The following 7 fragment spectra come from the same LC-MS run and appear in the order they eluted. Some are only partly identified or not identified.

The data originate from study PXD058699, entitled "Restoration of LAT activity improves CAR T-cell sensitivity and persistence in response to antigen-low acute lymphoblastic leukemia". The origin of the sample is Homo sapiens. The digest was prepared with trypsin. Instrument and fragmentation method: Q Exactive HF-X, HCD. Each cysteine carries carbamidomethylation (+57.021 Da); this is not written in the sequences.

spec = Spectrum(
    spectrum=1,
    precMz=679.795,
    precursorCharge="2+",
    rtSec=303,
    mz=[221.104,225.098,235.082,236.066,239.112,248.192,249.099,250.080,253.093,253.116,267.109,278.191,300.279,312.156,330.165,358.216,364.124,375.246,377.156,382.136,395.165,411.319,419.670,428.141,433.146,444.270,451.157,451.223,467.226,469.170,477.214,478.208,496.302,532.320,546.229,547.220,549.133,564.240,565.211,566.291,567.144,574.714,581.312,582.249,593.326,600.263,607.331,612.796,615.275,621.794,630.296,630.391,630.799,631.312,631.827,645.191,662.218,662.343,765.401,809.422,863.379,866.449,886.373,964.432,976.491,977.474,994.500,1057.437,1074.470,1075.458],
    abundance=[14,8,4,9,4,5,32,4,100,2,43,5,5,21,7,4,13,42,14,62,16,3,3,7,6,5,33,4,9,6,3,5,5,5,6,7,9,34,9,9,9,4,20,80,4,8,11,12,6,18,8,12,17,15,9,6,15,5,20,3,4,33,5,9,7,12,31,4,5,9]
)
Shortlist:
  EHQTSAYS[+79.9663]PPR[+6.0201], 95%
Protein match: Abscission/NoCut checkpoint regulator (ZFYVE19, Q96K21)
Observed mass: 1357.575 Da
What each peak is:
ion	m/z
a2	239.112
b2-H2O	249.099
b2	267.109
y2	278.191
y3-NH3	358.216
y3	375.246
b3-H2O	377.156
b3	395.165
y4-H3PO4	444.270
b4-H2O	478.208
y10-H3PO4++	566.291
y5-H3PO4	607.331
y10++	615.275
precursor-H3PO4++	630.799
y7-H3PO4	765.401
y7	863.379
y8-H3PO4	866.449
b8-H3PO4	886.373
y8	964.432
y9-H3PO4	994.500
y9-H2O	1074.470
y9-NH3	1075.458

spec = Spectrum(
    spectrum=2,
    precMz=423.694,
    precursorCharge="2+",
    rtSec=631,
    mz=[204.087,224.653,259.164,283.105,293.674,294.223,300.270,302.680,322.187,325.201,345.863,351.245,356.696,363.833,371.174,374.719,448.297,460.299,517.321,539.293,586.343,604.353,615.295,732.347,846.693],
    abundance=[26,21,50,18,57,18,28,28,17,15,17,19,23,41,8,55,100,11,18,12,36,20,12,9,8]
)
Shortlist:
  SGSS[+79.9663]PGLR[+6.0201], 99%
Protein match: Serine/arginine repetitive matrix protein 2 (SRRM2, Q9UQ35)
Observed mass: 845.373 Da
What each peak is:
ion	m/z
y4++	224.653
y5-H3PO4++	259.164
y2	294.223
y6-H3PO4++	302.680
y3	351.245
y7-H2O++	371.174
y4	448.297
y5-H3PO4	517.321
y6-H3PO4	604.353
y5	615.295

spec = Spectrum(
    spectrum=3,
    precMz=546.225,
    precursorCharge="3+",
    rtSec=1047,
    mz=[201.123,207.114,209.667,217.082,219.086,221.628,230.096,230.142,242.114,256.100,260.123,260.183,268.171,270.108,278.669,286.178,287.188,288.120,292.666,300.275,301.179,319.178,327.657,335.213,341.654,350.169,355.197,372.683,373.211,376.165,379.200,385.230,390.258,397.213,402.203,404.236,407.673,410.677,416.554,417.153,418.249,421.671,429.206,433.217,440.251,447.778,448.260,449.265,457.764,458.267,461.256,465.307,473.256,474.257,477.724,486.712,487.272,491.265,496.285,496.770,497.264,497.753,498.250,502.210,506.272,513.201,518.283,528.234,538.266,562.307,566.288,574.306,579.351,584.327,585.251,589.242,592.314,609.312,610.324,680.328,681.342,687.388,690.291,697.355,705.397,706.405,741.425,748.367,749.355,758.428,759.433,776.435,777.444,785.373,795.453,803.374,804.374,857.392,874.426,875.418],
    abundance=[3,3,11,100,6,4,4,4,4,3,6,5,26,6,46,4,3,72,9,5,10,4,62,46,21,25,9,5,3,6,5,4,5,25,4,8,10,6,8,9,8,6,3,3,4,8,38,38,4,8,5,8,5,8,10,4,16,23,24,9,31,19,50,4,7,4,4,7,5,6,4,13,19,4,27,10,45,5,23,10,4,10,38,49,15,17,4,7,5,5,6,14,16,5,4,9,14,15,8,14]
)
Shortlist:
  S[+79.9663]R[+6.0201]SVS[+79.9663]PCSNVESR[+6.0201], 50%
  SR[+6.0201]S[+79.9663]VS[+79.9663]PCSNVESR[+6.0201], 50%
Protein match: Serine/arginine repetitive matrix protein 2 (SRRM2, Q9UQ35)
Observed mass: 1635.653 Da
What each peak is, assuming the first:
ion	m/z
y2	268.171
b3-H3PO4	319.178
b6-H3PO4++	341.654
y3-H2O	379.200
y3	397.213
b3	417.153
b4-H3PO4	418.249
b7-H3PO4++	421.671
y8++	477.724
y4	496.285
b5-H3PO4	585.251
y5-H2O	592.314
y5	610.324
y6-NH3	680.328
y6	697.355
y7	857.392

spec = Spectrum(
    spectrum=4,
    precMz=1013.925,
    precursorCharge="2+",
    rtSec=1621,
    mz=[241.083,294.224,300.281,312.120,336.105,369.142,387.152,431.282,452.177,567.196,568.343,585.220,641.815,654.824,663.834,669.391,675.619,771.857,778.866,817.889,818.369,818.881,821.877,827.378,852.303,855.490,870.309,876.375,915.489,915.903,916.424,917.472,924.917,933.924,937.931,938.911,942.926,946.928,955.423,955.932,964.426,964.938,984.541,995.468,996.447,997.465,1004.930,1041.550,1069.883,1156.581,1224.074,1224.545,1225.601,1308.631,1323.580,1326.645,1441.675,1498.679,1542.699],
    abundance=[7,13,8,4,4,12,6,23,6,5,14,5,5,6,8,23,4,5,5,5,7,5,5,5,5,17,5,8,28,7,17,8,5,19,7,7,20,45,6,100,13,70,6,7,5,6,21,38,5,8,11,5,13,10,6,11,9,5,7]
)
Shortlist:
  EEQTDTS[+79.9663]DGESVTHHIR[+6.0201], 95%
Protein match: Guanine nucleotide-binding protein-like 1 (GNL1, P36915)
Observed mass: 2025.835 Da
What each peak is:
ion	m/z
b2-H2O	241.083
y2	294.224
b3-H2O	369.142
b3	387.152
y3	431.282
y4	568.343
b5-H2O	585.220
y12-H3PO4++	663.834
y5	669.391
y7	855.490
y15-NH3++	876.375
precursor-H3PO4++	964.938
y8	984.541
precursor-H2O++	1004.930
y9	1041.550
y10	1156.581
y11-H3PO4	1225.601
y11	1323.580
y12-H3PO4	1326.645
y13-H3PO4	1441.675

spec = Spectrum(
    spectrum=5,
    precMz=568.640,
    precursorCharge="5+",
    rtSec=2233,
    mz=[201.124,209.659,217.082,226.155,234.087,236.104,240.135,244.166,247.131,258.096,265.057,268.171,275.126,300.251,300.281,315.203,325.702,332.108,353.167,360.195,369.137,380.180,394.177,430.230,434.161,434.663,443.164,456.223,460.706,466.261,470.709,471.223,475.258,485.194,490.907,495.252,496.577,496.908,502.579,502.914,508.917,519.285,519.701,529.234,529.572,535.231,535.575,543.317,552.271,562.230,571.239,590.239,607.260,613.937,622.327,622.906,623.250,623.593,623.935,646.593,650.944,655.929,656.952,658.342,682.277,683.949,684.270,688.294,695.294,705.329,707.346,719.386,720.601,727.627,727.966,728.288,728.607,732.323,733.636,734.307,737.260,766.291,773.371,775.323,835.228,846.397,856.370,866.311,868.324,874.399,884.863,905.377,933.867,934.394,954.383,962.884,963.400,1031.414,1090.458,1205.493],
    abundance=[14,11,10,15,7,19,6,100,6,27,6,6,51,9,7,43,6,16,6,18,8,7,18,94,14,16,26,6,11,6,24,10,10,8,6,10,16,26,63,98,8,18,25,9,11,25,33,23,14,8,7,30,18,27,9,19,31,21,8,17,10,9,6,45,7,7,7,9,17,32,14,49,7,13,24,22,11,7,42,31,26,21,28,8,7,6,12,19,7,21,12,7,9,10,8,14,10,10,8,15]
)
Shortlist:
  HHY[+79.9663]DSDEKSETREN[+0.9840]GVTDDLDAPK, 80%
  HHYDS[+79.9663]DEKSETRENGVTDDLDAPK via the M+1 peak, 5%
Protein match: ATP-dependent RNA helicase DDX50 (DDX50, Q9BQ39)
Observed mass: 2838.164 Da
What each peak is, assuming the first:
ion	m/z
y2-H2O	226.155
y2	244.166
a2	247.131
b2	275.126
y3	315.203
internal SDE	332.108
y4	430.230
y5	543.317
b15+++	622.906
b16+++	655.929
y6	658.342
b19+++	766.291
y7	773.371
b6	835.228
y8	874.399
b15++	933.867
b20++	1205.493

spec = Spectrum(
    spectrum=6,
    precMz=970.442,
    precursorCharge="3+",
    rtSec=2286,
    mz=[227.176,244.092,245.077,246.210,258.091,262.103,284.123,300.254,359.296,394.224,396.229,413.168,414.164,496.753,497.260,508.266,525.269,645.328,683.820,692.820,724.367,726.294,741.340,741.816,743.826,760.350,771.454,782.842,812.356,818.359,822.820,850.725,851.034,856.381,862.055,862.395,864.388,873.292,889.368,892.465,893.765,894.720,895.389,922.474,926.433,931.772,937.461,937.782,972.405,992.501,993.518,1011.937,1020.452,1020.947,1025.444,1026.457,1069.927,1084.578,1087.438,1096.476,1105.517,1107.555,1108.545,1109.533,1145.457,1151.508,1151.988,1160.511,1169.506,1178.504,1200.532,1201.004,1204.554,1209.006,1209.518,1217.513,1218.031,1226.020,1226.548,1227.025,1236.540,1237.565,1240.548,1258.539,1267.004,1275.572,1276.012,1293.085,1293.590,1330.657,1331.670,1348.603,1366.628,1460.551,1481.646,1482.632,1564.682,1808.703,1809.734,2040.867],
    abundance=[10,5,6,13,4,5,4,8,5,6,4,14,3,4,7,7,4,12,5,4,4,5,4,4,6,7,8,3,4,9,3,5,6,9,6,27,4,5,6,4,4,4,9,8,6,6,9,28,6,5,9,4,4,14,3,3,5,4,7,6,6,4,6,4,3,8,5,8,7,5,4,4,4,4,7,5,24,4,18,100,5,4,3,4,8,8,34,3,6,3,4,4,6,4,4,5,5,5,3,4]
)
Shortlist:
  LLK[+4.0251]PGEEPSEYT[+79.9663]DEEDTK[+4.0251]DHNK[+4.0251]QD, 98%
Protein match: Membrane-associated progesterone receptor component 2 (PGRMC2, O15173)
Observed mass: 2908.304 Da
What each peak is:
ion	m/z
b2	227.176
y2-H2O	244.092
y2-NH3	245.077
internal LK[+4.0251]	246.210
y2	262.103
internal PGE	284.123
b3	359.296
y3	394.224
internal PGEE	413.168
y8++	497.260
y4	508.266
y5	645.328
y11++	683.820
y12++	741.340
y6	760.350
b7	771.454
y13-H3PO4++	782.842
y13-H2O++	822.820
y14-H3PO4++	864.388
y7	892.465
precursor-H3PO4+++	937.782
y16-H3PO4++	972.405
y8	993.518
y17-H3PO4++	1020.947
y17++	1069.927
b10	1084.578
y9	1108.545
y20-H3PO4++	1178.504
y21-H3PO4++	1227.025
b21++	1258.539
y21-H2O++	1267.004
y21++	1276.012
y22-H3PO4++	1293.085
y22-H3PO4++ isotope	1293.590
y11-H2O	1348.603
y11	1366.628
y12	1481.646
y13-H3PO4	1564.682
y14-NH3	1808.703
y17-H3PO4	2040.867

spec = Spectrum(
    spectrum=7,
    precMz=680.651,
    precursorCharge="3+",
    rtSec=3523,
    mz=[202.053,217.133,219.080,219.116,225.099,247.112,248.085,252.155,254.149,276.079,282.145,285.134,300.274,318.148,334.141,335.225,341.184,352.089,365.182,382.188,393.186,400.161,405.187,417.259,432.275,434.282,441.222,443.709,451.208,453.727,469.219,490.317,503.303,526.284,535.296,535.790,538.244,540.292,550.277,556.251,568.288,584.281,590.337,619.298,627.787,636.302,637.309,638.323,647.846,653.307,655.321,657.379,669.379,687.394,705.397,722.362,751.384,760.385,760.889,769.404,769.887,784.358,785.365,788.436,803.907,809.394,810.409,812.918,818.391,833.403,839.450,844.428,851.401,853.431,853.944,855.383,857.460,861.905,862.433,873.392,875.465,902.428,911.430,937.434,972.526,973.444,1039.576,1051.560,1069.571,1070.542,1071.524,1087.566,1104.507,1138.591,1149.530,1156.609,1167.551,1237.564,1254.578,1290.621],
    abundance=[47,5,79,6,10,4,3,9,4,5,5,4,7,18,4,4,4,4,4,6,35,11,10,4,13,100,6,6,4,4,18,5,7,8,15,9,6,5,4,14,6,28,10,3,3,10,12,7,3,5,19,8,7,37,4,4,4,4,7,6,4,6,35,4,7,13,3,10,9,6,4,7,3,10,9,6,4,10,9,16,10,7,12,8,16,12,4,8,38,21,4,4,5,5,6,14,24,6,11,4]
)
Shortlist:
  AM[+15.9949]VSPFHSPPSTPSS[+79.9663]PGVR[+6.0201], 95%
Protein match: CapZ-interacting protein (RCSD1, Q6JBY9)
Observed mass: 2038.931 Da
What each peak is:
ion	m/z
b2	219.080
internal M[+15.9949]V-CO	219.116
internal HS	225.099
internal M[+15.9949]V	247.112
y5-H3PO4++	252.155
b3-CH4SO	254.149
internal SPP	282.145
internal FH	285.134
b3	318.148
internal M[+15.9949]VS	334.141
b4-CH4SO	341.184
internal PSS[+79.9663]	352.089
internal PFH	382.188
y7++	393.186
y4-NH3	417.259
y4	434.282
y8++	443.709
internal SPFH	469.219
y5-H3PO4	503.303
y11-H3PO4++	535.296
y11++	584.281
y6-H3PO4	590.337
y12++	627.787
y7-H3PO4	687.394
b7-CH4SO	722.362
y15-H3PO4++	769.404
y7	785.365
y8-H3PO4	788.436
b8-CH4SO	809.394
y16-H3PO4++	812.918
y15++	818.391
b8-H2O	855.383
y16++	861.905
b8	873.392
y9-H3PO4	875.465
y17-H2O++	902.428
y17++	911.430
y10-H3PO4	972.526
y9	973.444
y11-H3PO4	1069.571
y11-H2O	1149.530
y12-H3PO4	1156.609
y11	1167.551
b12-H2O	1237.564
y12	1254.578